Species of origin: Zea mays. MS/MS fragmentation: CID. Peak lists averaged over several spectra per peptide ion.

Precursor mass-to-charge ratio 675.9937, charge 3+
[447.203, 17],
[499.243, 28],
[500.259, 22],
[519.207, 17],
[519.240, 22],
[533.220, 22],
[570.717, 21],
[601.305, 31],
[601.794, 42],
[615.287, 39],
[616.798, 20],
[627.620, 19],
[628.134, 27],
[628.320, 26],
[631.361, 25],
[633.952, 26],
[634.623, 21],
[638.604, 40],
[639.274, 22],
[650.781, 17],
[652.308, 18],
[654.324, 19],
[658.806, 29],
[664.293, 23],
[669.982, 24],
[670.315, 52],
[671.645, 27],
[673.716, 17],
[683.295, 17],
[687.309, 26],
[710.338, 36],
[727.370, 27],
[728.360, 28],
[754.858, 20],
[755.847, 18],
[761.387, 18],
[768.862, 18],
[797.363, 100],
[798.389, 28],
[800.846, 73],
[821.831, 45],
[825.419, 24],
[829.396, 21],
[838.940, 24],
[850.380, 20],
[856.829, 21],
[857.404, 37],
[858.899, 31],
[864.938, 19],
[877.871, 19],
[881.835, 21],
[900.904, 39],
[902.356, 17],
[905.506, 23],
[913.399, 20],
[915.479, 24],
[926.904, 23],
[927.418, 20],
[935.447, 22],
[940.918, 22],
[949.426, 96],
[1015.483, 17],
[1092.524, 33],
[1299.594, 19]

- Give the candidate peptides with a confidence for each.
  KPSIWDTYTHSGYSIDR
Match confidence: 99%

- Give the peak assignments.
  797.363 y7; 949.426 y16^2+; 800.846 y13^2+; 670.315 precursor-NH3^3+; 615.287 b10^2+; 900.904 y15^2+; 857.404 y14^2+; 710.338 y6; 1092.524 b9; 658.806 b11^2+; 727.370 b6; 687.309 b12^2+; 669.982 precursor-H2O^3+; 940.918 y16-NH3^2+; 1299.594 y11; 768.862 b13^2+